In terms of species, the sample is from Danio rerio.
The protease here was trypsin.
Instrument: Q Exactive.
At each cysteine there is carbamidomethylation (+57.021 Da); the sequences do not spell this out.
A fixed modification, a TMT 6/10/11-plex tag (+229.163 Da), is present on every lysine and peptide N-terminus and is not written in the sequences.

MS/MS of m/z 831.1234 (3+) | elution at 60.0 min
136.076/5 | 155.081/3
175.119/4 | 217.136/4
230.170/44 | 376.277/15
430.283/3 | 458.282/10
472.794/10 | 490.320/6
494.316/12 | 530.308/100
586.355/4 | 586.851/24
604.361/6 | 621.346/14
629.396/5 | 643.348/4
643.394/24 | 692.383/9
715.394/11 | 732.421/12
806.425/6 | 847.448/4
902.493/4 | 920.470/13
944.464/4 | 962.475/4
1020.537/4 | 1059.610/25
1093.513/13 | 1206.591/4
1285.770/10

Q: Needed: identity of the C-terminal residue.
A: Lysine (K)

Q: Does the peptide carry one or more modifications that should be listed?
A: No, none.

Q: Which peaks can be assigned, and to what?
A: {"y1 +K": 376.277, "y2 +N": 490.320, "y3 +N": 604.361, "y4 +Q": 732.421, "y5 +D": 847.448, "y6 +D": 962.475, "y7 +M": 1093.513, "y8 +I": 1206.591, "b4++": 472.794, "b5 +D": 1059.610, "b5++": 530.308, "b6++ +I": 586.851, "b7 +L": 1285.770, "b7++": 643.394, "y3-H2O": 586.355, "y4-NH3": 715.394, "y6-H2O": 944.464, "tag ion": 230.170}

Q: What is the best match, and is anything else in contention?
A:
1. KLEDDILIMDDQNNK, 0.99

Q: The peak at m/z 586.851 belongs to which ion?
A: The ion observed at m/z 586.851 is b6++. It represents the first 6 residues (KLEDDI), charge 2+.

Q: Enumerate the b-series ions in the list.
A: b4, b5, b6 and b7.

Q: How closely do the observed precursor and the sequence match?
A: The computed m/z is 831.1276; the error is therefore -5.0 ppm.